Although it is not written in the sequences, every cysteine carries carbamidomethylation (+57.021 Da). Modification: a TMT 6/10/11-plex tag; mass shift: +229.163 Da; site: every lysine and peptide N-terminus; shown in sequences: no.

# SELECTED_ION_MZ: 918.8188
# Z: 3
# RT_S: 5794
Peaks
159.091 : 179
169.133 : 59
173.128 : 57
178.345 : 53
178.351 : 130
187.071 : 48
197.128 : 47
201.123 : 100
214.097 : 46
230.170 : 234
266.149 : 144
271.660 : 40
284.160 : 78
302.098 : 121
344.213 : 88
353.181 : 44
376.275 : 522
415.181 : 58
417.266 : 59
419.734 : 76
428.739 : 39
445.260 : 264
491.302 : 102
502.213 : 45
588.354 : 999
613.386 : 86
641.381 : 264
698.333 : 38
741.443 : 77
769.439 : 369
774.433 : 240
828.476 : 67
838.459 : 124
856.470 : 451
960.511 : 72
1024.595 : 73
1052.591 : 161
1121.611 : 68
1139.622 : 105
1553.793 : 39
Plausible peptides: {"NTPVQSPVSLGEDLQWWPDK": 0.99}
Mods: only the fixed ones; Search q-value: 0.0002; Precursor neutral mass: 2753.435 Da
What each peak is:
y3 588.354
y1 376.275
b6 856.470
b5 769.439
b4 641.381
b2 445.260
y4 774.433
intact tag 230.170
Imm-W 159.091
b8 1052.591
internal-SPV-H2O 266.149
b6-H2O 838.459
internal-GED 302.098
b9 1139.622
y2 491.302
internal-SL 201.123
b1 344.213
a4 613.386
internal-SPV 284.160
a5 741.443
a8 1024.595
y5 960.511
b9-H2O 1121.611
a6 828.476
internal-PV-CO 169.133
a2 417.266
internal-LGED 415.181
internal-SL-CO 173.128
internal-GE 187.071
internal-PV 197.128
b13 1553.793

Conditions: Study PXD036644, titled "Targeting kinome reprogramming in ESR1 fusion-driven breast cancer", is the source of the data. Species in the dataset: Homo sapiens and Mus musculus. Experimental condition: material: patient-derived xenograft tumor; clinical group: ER-positive breast cancer; fraction: 05. Enzyme used for proteolysis: trypsin. MS instrument: LTQ Orbitrap | fragmentation: HCD.